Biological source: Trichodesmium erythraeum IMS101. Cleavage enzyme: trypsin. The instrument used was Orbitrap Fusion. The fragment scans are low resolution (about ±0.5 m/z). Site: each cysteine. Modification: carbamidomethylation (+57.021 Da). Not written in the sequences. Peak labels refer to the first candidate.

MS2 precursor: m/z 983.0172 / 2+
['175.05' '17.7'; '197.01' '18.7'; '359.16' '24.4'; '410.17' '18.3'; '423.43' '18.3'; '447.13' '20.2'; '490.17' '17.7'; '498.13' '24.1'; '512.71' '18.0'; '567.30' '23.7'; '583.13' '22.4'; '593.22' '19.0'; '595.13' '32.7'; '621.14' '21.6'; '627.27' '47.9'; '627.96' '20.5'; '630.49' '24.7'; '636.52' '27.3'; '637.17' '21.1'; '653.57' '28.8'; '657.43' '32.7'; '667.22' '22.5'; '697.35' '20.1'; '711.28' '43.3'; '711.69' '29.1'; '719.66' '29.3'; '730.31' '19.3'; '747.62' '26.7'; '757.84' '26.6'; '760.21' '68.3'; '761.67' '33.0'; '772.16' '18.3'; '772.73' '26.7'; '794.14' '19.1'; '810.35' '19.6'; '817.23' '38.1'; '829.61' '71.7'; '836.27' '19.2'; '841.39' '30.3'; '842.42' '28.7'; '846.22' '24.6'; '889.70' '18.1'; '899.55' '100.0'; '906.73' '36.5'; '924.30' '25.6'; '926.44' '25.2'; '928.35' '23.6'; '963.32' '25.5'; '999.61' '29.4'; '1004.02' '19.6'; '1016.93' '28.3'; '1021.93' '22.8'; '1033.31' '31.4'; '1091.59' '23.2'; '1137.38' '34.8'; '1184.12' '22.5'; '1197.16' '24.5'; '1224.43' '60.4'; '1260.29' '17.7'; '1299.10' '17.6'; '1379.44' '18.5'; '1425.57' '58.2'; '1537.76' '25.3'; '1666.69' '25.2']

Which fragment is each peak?
175.05: y1 +R; 359.16: y3 +LA; 637.17: y5 +YD; 1137.38: y10; 1224.43: y11 +S; 1537.76: y14 +ISI; 1666.69: y15 +E; 999.61: b10; 410.17: b4-H2O; 810.35: b8-H2O; 924.30: b9-H2O

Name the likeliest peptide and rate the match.
KGIEISISNGEVTYDLAR (99%)

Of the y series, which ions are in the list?
y1, y3, y5, y10, y11, y14 and y15.

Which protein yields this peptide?
Isocitrate dehydrogenase [NADP] (Tery_0071, Q11A94), residues 433 to 450.

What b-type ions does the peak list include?
b10.

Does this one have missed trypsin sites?
Missed sites: 1, after K1.